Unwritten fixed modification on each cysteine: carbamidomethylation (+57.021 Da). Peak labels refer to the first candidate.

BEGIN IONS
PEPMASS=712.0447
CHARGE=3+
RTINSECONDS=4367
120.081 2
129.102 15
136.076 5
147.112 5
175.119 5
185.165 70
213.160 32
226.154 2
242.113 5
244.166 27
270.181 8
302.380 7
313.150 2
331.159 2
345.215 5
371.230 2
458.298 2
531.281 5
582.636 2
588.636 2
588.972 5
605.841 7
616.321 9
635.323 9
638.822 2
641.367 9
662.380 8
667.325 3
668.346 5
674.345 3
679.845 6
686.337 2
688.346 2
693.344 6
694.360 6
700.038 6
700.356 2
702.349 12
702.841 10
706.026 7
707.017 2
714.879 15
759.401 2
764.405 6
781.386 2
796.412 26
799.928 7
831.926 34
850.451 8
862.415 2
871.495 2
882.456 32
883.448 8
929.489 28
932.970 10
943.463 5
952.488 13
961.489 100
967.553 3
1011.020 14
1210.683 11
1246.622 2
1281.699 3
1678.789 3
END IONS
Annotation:
ion	m/z
y1	147.112
y2	244.166
y3	345.215
y4	458.298
y11	1210.683
y11 2+	605.841
y12	1281.699
y12 2+	641.367
y13 2+	714.879
y14 2+	796.412
y15 2+	831.926
y16 2+	882.456
y17 2+	932.970
y18 2+	961.489
y19 2+	1011.020
b2	213.160
b3	270.181
b4	371.230
y1-H2O	129.102
y2-H2O	226.154
y9-NH3	967.553
y15-CH4SO 2+	799.928
y16-CH4SO 2+	850.451
y18-CH4SO 2+	929.489
y18-H2O 2+	952.488
a2	185.165
internal-GTTA	331.159
imm. Y	136.076
Plausible peptides:
* IVGTTAYM(ox)APEALRGEITPK: confident
Modified residues: oxidation on M8 | Elemental formula: C94H156N24O30S | Calculated monoisotopic mass: 2133.1140 Da | Share of listed intensity explained: 75% | Backbone bonds with an ion: 13 of 19 | Protein match: Interleukin-1 receptor-associated kinase 4 (IRAK4, Q9NWZ3) | Neutral mass: 2133.112 Da

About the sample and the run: Source species: Homo sapiens. Sample conditions: material: cultured breast cancer cells. The digesting enzyme was trypsin. Peptide fragmentation: HCD.